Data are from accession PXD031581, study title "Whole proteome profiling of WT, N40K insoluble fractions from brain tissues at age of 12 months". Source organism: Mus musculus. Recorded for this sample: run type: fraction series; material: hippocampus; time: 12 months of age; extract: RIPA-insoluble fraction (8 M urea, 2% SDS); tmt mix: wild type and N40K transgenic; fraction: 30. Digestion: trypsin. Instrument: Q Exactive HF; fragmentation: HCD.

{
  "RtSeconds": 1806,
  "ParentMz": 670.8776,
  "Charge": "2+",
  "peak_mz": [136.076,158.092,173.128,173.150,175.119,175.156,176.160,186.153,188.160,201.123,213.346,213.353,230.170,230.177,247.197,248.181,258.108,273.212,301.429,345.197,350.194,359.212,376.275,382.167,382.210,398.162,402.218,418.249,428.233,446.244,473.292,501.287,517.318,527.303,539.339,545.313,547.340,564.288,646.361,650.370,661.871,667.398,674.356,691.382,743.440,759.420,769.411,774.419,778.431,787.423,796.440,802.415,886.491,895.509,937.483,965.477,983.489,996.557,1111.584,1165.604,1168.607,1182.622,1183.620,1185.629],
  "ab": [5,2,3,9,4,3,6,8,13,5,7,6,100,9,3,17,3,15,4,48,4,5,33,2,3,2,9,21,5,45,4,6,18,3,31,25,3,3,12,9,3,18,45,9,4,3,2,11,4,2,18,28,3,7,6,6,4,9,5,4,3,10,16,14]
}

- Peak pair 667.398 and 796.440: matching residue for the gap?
  The match is glutamate (E): gap 129.042, residue mass 129.043.

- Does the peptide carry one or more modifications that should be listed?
  Yes. The peptide carries the following: a TMT 6/10/11-plex tag on the N-terminus and a TMT 6/10/11-plex tag on K7.

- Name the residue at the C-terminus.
  Lysine (K).

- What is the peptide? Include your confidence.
  (+229.16)-DTVEQYK(+229.16)
Est. probability: 99%

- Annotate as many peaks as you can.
  136.076 -> Imm-Y, 173.128 -> int TV-CO, 201.123 -> int TV, 230.170 -> tag ion, 258.108 -> int EQ, 345.197 -> b1, 376.275 -> y1, 418.249 -> a2, 428.233 -> b2-H2O, 446.244 -> b2, 517.318 -> a3, 527.303 -> b3-H2O, 539.339 -> y2, 545.313 -> b3, 646.361 -> a4, 650.370 -> y3-NH3, 661.871 -> parent-H2O++, 667.398 -> y3, 674.356 -> b4, 774.419 -> a5, 778.431 -> y4-H2O, 796.440 -> y4, 802.415 -> b5, 895.509 -> y5, 937.483 -> a6, 965.477 -> b6, 996.557 -> y6

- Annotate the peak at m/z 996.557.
  m/z 996.557 corresponds to y6, i.e. the last 6 residues (TVEQYK), charge 1+.

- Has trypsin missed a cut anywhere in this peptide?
  Count: 0.

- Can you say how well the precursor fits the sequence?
  Taking 670.8767 as the calculated m/z, the error equals +1.3 ppm.

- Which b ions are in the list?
  b1, b2, b3, b4, b5 and b6.